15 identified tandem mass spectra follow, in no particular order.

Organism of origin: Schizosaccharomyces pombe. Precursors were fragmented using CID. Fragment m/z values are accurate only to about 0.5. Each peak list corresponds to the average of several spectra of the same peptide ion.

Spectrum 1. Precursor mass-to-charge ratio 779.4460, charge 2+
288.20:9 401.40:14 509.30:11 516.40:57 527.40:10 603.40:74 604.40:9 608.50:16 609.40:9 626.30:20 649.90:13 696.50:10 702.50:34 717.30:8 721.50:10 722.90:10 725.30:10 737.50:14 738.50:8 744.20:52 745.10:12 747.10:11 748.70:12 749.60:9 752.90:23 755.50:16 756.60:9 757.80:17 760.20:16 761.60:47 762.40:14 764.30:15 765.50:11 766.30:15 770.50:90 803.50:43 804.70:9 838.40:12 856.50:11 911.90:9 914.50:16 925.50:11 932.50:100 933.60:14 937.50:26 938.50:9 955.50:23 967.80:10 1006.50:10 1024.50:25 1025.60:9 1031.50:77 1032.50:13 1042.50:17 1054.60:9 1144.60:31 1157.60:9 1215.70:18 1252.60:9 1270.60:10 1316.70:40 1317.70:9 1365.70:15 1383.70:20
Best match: LQTALVETVSDLLR (confidence 99%)
Cleavages seen: 13 of 13
Fragment assignments: 288.20 y2 | 401.40 y3 | 509.30 b5-H2O | 516.40 y4 or y9++ | 527.40 b5 | 603.40 y5 | 604.40 y5 isotope | 608.50 b6-H2O or y11++ | 626.30 b6 | 702.50 y6 | 722.90 y13++ | 737.50 b7-H2O | 738.50 b7-H2O isotope | 755.50 b7 | 756.60 b7 isotope | 770.50 p-H2O++ | 803.50 y7 | 838.40 b8-H2O | 856.50 b8 | 914.50 y8-H2O | 932.50 y8 | 933.60 y8 isotope | 937.50 b9-H2O | 955.50 b9 | 1024.50 b10-H2O | 1025.60 b10-H2O isotope | 1031.50 y9 | 1032.50 y9 isotope | 1042.50 b10 | 1144.60 y10 | 1157.60 b11 | 1215.70 y11 | 1252.60 b12-H2O | 1270.60 b12 | 1316.70 y12 | 1317.70 y12 isotope | 1365.70 b13-H2O | 1383.70 b13

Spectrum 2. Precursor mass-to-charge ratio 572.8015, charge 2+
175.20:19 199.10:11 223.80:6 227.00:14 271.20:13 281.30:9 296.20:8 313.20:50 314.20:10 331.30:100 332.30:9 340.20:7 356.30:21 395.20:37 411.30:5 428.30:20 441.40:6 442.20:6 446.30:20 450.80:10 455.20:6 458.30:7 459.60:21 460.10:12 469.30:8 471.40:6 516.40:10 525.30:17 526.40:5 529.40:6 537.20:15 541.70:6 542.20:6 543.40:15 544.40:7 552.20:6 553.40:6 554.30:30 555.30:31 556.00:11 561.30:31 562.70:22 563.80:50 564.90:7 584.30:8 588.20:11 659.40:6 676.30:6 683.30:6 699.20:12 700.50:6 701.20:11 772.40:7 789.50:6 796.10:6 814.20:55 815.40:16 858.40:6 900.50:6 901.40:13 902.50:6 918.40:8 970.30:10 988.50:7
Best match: LIEIDDDRR (confidence 99%)
Cleavages seen: 8 of 8
Fragment assignments: 175.20 y1 | 199.10 a2 | 281.30 y4++ | 313.20 y2-H2O | 331.30 y2 | 356.30 b3 | 395.20 y6++ | 428.30 y3-H2O | 441.40 a4 | 446.30 y3 | 450.80 y7-H2O++ | 469.30 b4 | 516.40 y8++ | 561.30 y4 | 563.80 p-H2O++ | 584.30 b5 | 659.40 y5-NH3 | 676.30 y5 | 772.40 y6-NH3 | 789.50 y6 | 900.50 y7-H2O | 901.40 y7-NH3 | 902.50 y7-NH3 isotope | 918.40 y7

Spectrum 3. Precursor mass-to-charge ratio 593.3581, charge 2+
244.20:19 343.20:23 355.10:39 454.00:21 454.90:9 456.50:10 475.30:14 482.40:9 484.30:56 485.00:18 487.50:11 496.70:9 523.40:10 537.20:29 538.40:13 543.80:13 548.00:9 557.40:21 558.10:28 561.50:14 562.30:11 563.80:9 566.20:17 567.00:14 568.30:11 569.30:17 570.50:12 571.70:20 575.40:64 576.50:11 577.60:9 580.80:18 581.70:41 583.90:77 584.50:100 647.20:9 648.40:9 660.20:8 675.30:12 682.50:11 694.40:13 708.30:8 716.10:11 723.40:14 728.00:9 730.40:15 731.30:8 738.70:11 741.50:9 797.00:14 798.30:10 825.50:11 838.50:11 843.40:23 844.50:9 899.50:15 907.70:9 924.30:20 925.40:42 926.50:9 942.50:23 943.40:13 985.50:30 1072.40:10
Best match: ISSDTILLVPK (confidence 99%)
Cleavages seen: 6 of 10
Fragment assignments: 244.20 y2 | 343.20 y3 | 484.30 y9-H2O++ | 569.30 y5 | 584.50 p-H2O++ | 682.50 y6 | 730.40 b7 | 731.30 b7 isotope | 825.50 b8-H2O | 843.40 b8 | 844.50 b8 isotope | 942.50 b9 | 943.40 b9 isotope | 985.50 y9

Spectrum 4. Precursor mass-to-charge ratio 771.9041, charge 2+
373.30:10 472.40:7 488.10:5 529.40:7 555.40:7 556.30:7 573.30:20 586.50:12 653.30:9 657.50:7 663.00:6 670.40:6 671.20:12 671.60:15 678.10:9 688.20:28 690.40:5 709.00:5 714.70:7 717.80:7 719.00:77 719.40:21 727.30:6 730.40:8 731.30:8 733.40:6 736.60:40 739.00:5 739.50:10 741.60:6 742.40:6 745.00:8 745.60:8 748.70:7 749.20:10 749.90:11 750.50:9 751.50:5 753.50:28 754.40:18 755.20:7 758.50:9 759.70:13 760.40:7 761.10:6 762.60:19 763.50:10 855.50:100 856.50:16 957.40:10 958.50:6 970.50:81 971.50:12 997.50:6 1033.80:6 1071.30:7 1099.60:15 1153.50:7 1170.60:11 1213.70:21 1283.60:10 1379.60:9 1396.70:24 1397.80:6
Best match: SLENEDPTANVLLK (confidence 99%)
Cleavages seen: 11 of 13
Fragment assignments: 373.30 y3 | 472.40 y4 | 556.30 b5-NH3 | 573.30 b5 | 586.50 y5 | 657.50 y6 | 670.40 b6-H2O | 671.20 b6-NH3 | 688.20 b6 | 719.40 y13-H2O++ | 758.50 y7 | 855.50 y8 | 856.50 y8 isotope | 957.40 b9 | 958.50 b9 isotope | 970.50 y9 | 971.50 y9 isotope | 1099.60 y10 | 1153.50 b11-NH3 | 1170.60 b11 | 1213.70 y11 | 1283.60 b12 | 1379.60 b13-NH3 | 1396.70 b13 | 1397.80 b13 isotope

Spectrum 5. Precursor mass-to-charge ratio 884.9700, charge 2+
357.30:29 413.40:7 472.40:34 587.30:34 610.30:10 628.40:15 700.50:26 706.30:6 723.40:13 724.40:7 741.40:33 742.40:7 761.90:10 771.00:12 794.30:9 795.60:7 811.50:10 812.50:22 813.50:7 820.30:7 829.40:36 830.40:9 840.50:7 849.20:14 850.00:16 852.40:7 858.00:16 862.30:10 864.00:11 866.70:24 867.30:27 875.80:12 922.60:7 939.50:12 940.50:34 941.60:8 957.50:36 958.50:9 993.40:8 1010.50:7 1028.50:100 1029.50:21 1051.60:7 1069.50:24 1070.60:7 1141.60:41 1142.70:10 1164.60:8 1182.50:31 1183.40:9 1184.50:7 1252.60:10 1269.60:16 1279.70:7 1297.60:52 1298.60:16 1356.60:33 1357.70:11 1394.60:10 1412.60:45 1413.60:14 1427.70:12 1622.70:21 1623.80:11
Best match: LDIASQIAQELDDPLK (confidence 99%)
Cleavages seen: 13 of 15
Fragment assignments: 357.30 y3 | 413.40 b4 | 472.40 y4 | 587.30 y5 | 610.30 b6-H2O | 628.40 b6 | 700.50 y6 | 723.40 b7-H2O | 741.40 b7 | 742.40 b7 isotope | 761.90 y14-H2O++ | 771.00 y14++ | 794.30 b8-H2O | 795.60 b8-NH3 | 811.50 y7-H2O | 812.50 b8 | 813.50 b8 isotope | 829.40 y7 | 830.40 y7 isotope | 875.80 p-H2O++ | 922.60 b9-H2O | 939.50 y8-H2O | 940.50 b9 | 941.60 b9 isotope | 957.50 y8 | 958.50 y8 isotope | 1010.50 y9-H2O | 1028.50 y9 | 1029.50 y9 isotope | 1051.60 b10-H2O | 1069.50 b10 | 1070.60 b10 isotope | 1141.60 y10 | 1142.70 y10 isotope | 1164.60 b11-H2O | 1182.50 b11 | 1183.40 b11 isotope | 1252.60 y11-NH3 | 1269.60 y11 | 1279.70 b12-H2O | 1297.60 b12 | 1298.60 b12 isotope | 1356.60 y12 | 1357.70 y12 isotope | 1394.60 b13-H2O | 1412.60 b13 | 1413.60 b13 isotope | 1427.70 y13 | 1622.70 b15 | 1623.80 b15 isotope

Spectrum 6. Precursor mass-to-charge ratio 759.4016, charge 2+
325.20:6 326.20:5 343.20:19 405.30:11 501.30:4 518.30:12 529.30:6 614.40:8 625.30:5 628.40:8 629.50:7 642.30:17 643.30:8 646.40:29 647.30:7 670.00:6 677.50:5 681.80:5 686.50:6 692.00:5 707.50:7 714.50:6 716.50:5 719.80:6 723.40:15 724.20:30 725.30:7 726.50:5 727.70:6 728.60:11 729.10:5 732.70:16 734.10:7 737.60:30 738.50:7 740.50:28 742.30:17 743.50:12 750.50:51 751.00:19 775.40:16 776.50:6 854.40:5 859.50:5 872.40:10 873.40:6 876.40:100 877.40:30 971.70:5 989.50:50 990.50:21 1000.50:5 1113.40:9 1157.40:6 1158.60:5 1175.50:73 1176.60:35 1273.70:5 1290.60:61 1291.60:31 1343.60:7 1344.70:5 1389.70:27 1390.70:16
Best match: KVDWLTEQLTER (confidence 99%)
Cleavages seen: 10 of 11
Fragment assignments: 325.20 b3-H2O | 343.20 b3 | 405.30 y3 | 518.30 y4 | 529.30 b4 | 614.40 a5 | 625.30 b5-NH3 | 628.40 y5-H2O | 642.30 b5 | 643.30 b5 isotope | 646.40 y5 | 647.30 y5 isotope | 750.50 p-H2O++ | 775.40 y6 | 776.50 y6 isotope | 854.40 b7-H2O | 859.50 y7-NH3 | 872.40 b7 | 873.40 b7 isotope | 876.40 y7 | 877.40 y7 isotope | 989.50 y8 | 990.50 y8 isotope | 1000.50 b8 | 1175.50 y9 | 1176.60 y9 isotope | 1273.70 y10-NH3 | 1290.60 y10 | 1291.60 y10 isotope | 1343.60 b11 | 1344.70 b11 isotope | 1389.70 y11 | 1390.70 y11 isotope

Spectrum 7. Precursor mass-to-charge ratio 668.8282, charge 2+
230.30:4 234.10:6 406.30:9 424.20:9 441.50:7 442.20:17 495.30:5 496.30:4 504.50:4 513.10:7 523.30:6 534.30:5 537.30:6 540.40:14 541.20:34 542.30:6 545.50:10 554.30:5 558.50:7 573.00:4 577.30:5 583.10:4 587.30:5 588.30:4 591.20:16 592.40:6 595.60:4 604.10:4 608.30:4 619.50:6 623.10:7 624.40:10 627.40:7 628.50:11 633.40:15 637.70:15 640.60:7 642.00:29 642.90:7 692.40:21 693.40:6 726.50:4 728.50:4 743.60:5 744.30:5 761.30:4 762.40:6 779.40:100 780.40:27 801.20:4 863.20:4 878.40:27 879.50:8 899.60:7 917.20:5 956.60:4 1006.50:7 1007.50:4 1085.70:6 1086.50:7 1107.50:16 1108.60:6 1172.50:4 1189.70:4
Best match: QTTQVSTGNWSK (confidence 99%)
Cleavages seen: 8 of 11
Fragment assignments: 234.10 y2 | 442.20 b4-NH3 | 534.30 y4 | 540.40 b5-H2O | 541.20 b5-NH3 | 542.30 b5-NH3 isotope | 545.50 y10-H2O++ | 554.30 y10++ | 591.20 y5 | 692.40 y6 | 693.40 y6 isotope | 761.30 y7-H2O | 762.40 y7-NH3 | 779.40 y7 | 780.40 y7 isotope | 878.40 y8 | 879.50 y8 isotope | 1006.50 y9 | 1007.50 y9 isotope | 1086.50 b10-NH3 | 1107.50 y10 | 1108.60 y10 isotope | 1172.50 b11-H2O

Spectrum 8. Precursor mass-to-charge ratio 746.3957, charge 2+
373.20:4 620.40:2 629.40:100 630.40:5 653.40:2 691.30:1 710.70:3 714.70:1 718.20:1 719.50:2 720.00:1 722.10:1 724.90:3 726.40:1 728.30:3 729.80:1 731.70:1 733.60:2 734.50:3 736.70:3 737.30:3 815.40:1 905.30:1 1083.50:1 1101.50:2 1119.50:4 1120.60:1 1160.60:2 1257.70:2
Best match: SFPPTFDLTITPR (confidence 90%)
Cleavages seen: 3 of 12
Fragment assignments: 373.20 y3 | 620.40 y11-H2O++ | 629.40 y11++ | 737.30 p-H2O++ | 1101.50 b10-H2O | 1119.50 b10 | 1120.60 b10 isotope | 1160.60 y10

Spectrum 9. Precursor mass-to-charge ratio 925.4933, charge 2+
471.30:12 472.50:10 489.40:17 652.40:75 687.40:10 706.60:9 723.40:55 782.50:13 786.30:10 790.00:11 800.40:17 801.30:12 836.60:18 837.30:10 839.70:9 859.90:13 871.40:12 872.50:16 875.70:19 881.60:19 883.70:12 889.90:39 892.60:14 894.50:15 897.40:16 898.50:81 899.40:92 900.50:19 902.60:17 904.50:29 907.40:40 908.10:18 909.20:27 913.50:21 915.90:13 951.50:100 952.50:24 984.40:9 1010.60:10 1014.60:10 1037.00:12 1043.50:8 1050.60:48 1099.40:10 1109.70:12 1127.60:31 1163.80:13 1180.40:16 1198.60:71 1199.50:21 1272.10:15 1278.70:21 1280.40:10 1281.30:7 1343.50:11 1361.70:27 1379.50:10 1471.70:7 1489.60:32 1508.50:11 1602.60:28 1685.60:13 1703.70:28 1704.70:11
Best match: IVEETDLVDLAYQLTK (confidence 99%)
Cleavages seen: 9 of 15
Fragment assignments: 471.30 b4 or y4-H2O | 489.40 y4 | 652.40 y5 | 687.40 b6 | 723.40 y6 | 800.40 b7 | 836.60 y7 | 899.40 b8 | 900.50 b8 isotope | 951.50 y8 | 952.50 y8 isotope | 1014.60 b9 | 1050.60 y9 | 1127.60 b10 | 1163.80 y10 | 1198.60 b11 | 1199.50 b11 isotope | 1278.70 y11 | 1361.70 b12 | 1471.70 b13-H2O | 1489.60 b13

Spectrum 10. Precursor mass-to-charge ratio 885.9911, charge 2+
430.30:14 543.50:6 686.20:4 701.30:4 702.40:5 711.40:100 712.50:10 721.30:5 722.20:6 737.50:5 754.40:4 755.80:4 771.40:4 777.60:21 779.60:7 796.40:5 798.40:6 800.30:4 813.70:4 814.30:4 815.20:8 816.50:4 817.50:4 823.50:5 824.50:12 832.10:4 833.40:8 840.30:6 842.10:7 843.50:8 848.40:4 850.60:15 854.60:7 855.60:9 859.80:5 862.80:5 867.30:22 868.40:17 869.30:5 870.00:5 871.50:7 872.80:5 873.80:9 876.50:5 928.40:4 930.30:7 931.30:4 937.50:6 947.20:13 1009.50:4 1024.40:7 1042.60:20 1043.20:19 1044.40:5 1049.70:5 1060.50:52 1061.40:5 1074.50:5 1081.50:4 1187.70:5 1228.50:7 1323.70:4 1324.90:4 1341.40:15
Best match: LIDNQYSLIPALPSAR (confidence 90%)
Cleavages seen: 7 of 15
Fragment assignments: 430.30 y4 | 711.40 y7 | 712.50 y7 isotope | 824.50 y8 | 930.30 b8-NH3 | 931.30 b8-NH3 isotope | 937.50 y9 | 947.20 b8 | 1024.40 y10 | 1042.60 b9-H2O | 1060.50 b9 | 1061.40 b9 isotope | 1187.70 y11 | 1228.50 b11 | 1323.70 b12-H2O | 1341.40 b12

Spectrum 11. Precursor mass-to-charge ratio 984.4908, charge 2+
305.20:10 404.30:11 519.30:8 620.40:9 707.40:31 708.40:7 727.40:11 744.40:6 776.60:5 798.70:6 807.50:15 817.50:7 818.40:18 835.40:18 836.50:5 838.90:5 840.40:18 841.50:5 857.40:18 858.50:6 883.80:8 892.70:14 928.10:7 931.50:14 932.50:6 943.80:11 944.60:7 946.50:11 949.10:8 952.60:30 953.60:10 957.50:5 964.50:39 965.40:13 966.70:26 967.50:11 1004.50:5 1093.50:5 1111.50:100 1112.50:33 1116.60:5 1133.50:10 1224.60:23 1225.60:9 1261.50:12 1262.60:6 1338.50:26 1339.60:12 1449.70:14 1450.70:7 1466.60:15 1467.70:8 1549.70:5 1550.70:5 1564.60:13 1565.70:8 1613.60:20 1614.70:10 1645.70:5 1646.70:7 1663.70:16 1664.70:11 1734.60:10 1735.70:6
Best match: LAGIM[Oxidation]QNIFEQSTDVASK (confidence 99%)
Cleavages seen: 15 of 17
Fragment assignments: 305.20 y3 | 404.30 y4 | 519.30 y5 | 620.40 y6 | 707.40 y7 | 708.40 y7 isotope | 727.40 b7-NH3 | 744.40 b7 | 807.50 y14++ | 817.50 y8-H2O | 818.40 y8-NH3 | 835.40 y8 | 836.50 y8 isotope | 840.40 b8-NH3 | 841.50 b8-NH3 isotope | 857.40 b8 | 858.50 b8 isotope | 892.70 y16++ | 928.10 y17++ | 946.50 y9-H2O | 964.50 y9 | 965.40 y9 isotope | 1004.50 b9 | 1093.50 y10-H2O | 1111.50 y10 | 1112.50 y10 isotope | 1116.60 b10-NH3 | 1133.50 b10 | 1224.60 y11 | 1225.60 y11 isotope | 1261.50 b11 | 1262.60 b11 isotope | 1338.50 y12 | 1339.60 y12 isotope | 1449.70 b13 | 1450.70 b13 isotope | 1466.60 y13 | 1467.70 y13 isotope | 1564.60 b14 | 1565.70 b14 isotope | 1613.60 y14 | 1614.70 y14 isotope | 1645.70 b15-H2O | 1646.70 b15-NH3 | 1663.70 b15 | 1664.70 b15 isotope | 1734.60 b16 | 1735.70 b16 isotope

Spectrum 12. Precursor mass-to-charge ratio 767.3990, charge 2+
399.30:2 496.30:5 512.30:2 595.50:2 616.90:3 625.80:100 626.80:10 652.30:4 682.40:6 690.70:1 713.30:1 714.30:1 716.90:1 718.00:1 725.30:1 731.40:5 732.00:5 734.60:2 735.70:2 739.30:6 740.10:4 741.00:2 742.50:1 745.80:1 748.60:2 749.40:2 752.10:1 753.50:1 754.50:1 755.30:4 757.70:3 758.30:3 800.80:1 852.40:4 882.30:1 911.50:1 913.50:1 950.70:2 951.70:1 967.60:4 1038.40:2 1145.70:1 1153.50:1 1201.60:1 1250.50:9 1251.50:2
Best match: LGIPGEDLSGVYSAR (confidence 99%)
Cleavages seen: 6 of 14
Fragment assignments: 496.30 y4 | 616.90 y12-H2O++ | 625.80 y12++ | 652.30 y6 | 739.30 y7 | 758.30 p-H2O++ | 852.40 y8 | 967.60 y9 | 1038.40 b11 | 1250.50 y12 | 1251.50 y12 isotope

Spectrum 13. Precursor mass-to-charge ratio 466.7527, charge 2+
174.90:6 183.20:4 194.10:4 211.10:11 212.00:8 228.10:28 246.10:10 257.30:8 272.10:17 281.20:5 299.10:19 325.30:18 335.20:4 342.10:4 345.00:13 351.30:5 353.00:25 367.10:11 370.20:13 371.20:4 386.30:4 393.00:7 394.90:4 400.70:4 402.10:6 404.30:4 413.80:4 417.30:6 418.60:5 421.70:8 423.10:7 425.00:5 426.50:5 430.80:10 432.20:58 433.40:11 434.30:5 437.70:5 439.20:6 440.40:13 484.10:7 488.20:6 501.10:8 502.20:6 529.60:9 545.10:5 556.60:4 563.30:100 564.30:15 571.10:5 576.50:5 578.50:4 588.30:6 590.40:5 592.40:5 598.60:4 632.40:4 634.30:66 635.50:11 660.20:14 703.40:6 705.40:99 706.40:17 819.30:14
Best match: LNAAMSVAR (confidence 99%)
Cleavages seen: 7 of 8
Fragment assignments: 211.10 b2-NH3 | 228.10 b2 | 246.10 y2 | 281.20 b3-H2O | 299.10 b3 | 370.20 b4 | 371.20 b4 isotope | 432.20 y4 | 433.40 y4 isotope | 484.10 b5-NH3 | 563.30 y5 | 564.30 y5 isotope | 588.30 b6 | 634.30 y6 | 705.40 y7 | 706.40 y7 isotope | 819.30 y8

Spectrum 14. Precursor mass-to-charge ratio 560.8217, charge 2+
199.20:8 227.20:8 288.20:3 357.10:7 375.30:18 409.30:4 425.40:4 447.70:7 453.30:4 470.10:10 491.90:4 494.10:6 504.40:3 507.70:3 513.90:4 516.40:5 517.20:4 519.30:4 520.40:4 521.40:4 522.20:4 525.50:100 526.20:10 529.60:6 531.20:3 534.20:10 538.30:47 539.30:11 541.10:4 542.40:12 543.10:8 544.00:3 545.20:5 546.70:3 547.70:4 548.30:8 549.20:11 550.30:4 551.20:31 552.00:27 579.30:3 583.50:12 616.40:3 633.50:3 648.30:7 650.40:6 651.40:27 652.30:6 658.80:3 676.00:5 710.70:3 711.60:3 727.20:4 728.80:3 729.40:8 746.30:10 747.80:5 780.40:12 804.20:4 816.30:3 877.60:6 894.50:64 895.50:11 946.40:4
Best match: LLNELYSLR (confidence 99%)
Cleavages seen: 6 of 8
Fragment assignments: 199.20 a2 | 227.20 b2 | 288.20 y2 | 375.30 y3 | 453.30 b4-NH3 | 520.40 y4-H2O | 538.30 y4 | 539.30 y4 isotope | 583.50 b5 | 651.40 y5 | 652.30 y5 isotope | 729.40 b6-NH3 | 746.30 b6 | 780.40 y6 | 894.50 y7 | 895.50 y7 isotope

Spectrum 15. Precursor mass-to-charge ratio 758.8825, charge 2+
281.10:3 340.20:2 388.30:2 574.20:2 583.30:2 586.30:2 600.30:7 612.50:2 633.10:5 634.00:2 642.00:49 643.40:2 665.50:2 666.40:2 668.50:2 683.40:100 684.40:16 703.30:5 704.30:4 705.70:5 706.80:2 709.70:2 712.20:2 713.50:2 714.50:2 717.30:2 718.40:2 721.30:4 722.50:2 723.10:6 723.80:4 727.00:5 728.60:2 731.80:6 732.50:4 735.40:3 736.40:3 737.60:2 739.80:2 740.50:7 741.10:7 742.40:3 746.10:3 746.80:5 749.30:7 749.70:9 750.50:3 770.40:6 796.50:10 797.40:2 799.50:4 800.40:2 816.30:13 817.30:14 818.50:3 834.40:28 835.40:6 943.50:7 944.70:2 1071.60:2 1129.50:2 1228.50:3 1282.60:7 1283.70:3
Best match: SM[Oxidation]PNQFLPPTVNR (confidence 99%)
Cleavages seen: 8 of 12
Fragment assignments: 388.30 y3 | 574.20 b5 | 586.30 y5 | 642.00 y11++ | 683.40 y6 | 684.40 y6 isotope | 703.30 b6-H2O | 721.30 b6 | 749.70 p-H2O++ | 796.50 y7 | 797.40 y7 isotope | 816.30 b7-H2O | 817.30 b7-NH3 | 834.40 b7 | 835.40 b7 isotope | 943.50 y8 | 1071.60 y9 | 1129.50 b10 | 1228.50 b11